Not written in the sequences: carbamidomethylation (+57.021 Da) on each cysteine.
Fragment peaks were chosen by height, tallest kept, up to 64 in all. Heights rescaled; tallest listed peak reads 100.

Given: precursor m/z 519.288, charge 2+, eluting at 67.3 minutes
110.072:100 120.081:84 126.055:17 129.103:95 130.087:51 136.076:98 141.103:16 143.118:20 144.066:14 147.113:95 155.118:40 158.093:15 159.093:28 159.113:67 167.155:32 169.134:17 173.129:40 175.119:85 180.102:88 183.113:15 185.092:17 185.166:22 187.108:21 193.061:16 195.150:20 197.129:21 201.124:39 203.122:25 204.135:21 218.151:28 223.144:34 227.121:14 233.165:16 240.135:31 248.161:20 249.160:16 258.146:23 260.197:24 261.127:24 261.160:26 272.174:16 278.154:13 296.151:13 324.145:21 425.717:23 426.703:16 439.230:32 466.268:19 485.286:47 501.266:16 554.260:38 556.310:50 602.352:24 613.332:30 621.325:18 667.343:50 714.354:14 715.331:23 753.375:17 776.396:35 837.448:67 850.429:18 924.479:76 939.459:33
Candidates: {"LSGLIDTYR": "99%"}
Modifications: none
Order taken from the database: T7-Y8
Fragment assignments: imm Y at 136.08; y(1) at 175.12; y(8) at 924.48; y(7) at 837.45; y(5) at 667.34; a(2) at 173.13; b(2) at 201.12; y(4) at 554.26; y(3) at 439.23; b(3)-H2O at 240.14; b(3) at 258.15; b(2)-H2O at 183.11; y(1)-NH3 at 158.09

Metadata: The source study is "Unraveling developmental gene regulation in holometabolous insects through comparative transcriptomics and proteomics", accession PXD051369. Source species: Bombyx mori. Sample conditions: material: whole animal; time: pupa, day 3 post-pupation; stage: pupa. The peptides come from proteins digested with trypsin. Mass spectrometer Orbitrap Exploris 480, fragmentation HCD.